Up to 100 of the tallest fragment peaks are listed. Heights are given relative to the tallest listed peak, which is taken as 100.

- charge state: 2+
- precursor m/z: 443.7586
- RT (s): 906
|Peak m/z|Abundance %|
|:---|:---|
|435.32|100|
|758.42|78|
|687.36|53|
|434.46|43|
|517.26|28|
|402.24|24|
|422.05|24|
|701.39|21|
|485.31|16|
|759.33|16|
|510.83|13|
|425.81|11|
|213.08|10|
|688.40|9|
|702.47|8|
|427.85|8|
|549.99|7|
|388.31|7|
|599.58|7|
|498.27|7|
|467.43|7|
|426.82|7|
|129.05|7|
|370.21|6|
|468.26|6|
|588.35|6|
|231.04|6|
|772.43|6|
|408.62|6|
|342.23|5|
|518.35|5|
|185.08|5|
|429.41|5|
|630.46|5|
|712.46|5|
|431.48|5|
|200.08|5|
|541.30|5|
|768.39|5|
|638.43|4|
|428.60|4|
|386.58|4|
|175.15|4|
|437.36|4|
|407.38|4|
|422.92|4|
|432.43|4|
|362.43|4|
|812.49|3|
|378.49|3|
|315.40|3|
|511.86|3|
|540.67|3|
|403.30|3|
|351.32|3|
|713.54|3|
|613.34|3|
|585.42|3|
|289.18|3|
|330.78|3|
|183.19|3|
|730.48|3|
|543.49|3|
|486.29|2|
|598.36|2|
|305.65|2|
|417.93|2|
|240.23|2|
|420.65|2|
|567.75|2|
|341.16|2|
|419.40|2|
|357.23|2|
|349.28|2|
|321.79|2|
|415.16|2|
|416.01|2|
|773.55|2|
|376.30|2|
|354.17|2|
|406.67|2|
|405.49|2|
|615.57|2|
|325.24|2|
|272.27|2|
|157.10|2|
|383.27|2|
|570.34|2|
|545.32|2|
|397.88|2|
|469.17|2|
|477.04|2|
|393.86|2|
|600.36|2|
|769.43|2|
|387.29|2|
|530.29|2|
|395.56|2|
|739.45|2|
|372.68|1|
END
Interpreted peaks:
175.15  y(1)
289.18  y(2)
402.24  y(3)
517.26  y(4)
687.36  y(6)
758.42  y(7)
200.08  b(2)
370.21  b(4)
485.31  b(5)
598.36  b(6)
712.46  b(7)
613.34  y(5)-NH3
183.19  b(2)-NH3
434.46  precursor-H2O(2+)
403.30  y(3)+i
486.29  b(5)+i
518.35  y(4)+i
688.40  y(6)+i
713.54  b(7)+i
759.33  y(7)+i
Putative peptide: KAGIDINR [very strong, 99%]
Modifications: none; Molecular formula: C37H67N13O12; Calculated monoisotopic mass: 885.5032 Da; Mass error: -0.6 ppm; Share of listed intensity explained: 42%; Protein match: Large ribosomal subunit protein bL20 (rplT, A6QHL2); Species: Staphylococcus aureus; Residues the ladder does not order: G3-I4

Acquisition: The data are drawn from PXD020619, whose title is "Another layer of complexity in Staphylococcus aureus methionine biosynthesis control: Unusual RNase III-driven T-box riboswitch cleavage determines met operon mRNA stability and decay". Organism: Staphylococcus aureus subsp. aureus str. Newman. Sample conditions: strain: Newman; material: cells; medium: chemically defined medium without methionine; treatment: methionine addition after methionine deprivation; dose: 10 mM methionine; time: 240 min after methionine addition; method: Orbitrap Elite, label-free. The proteins were cleaved with trypsin. Method used for fragmentation: CID. Fragment tolerance: 0.5 m/z.